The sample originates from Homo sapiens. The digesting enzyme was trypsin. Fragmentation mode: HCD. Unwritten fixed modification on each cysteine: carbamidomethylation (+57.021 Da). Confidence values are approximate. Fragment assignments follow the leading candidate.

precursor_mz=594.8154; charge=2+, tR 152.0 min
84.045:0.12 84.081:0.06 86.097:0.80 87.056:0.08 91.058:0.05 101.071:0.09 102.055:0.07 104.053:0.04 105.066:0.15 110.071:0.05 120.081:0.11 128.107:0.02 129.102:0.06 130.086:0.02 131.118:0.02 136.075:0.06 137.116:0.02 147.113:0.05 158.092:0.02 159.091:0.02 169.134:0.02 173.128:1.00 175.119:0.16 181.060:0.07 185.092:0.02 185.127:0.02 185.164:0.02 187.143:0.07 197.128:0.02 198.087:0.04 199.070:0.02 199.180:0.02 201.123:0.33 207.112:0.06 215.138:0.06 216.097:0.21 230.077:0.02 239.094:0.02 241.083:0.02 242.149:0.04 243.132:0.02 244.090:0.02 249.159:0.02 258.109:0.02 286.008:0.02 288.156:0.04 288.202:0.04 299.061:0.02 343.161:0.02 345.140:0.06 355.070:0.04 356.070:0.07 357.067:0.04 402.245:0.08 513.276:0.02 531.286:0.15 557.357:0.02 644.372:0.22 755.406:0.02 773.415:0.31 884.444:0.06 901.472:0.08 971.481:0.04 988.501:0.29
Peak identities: imm(E-H2O) = 84.045, imm(L/I) = 86.097, imm(N) = 87.056, imm(Q) = 101.071, imm(E) = 102.055, y1-NH3+ = 158.092, a2+ = 173.128, y1+ = 175.119, internal-SQ-H2O = 198.087, b2+ = 201.123, internal-Q[Deamidated]I-CO = 215.138, internal-SQ = 216.097, internal-Q[Deamidated]I = 243.132, internal-EN = 244.090, internal-QQ[Deamidated] = 258.109, b3+ = 288.156, y2+ = 288.202, internal-SQQ[Deamidated] = 345.140, y3+ = 402.245, y4-H2O+ = 513.276, y4+ = 531.286, y5+ = 644.372, y6-H2O+ = 755.406, y6+ = 773.415, y7-NH3+ = 884.444, y7+ = 901.472, y8-NH3+ = 971.481, y8+ = 988.501
Call: SLSQQ[Deamidated]IENIR
Reliability: secure
Modified residues: deamidation on Q5 | Monoisotopic mass: 1187.6146 Da | Error: +1.4 ppm | Matched intensity: 76% | Protein: Collagen alpha-1(I) chain (COL1A1, P02452) | Residues the ladder does not order: S1-L2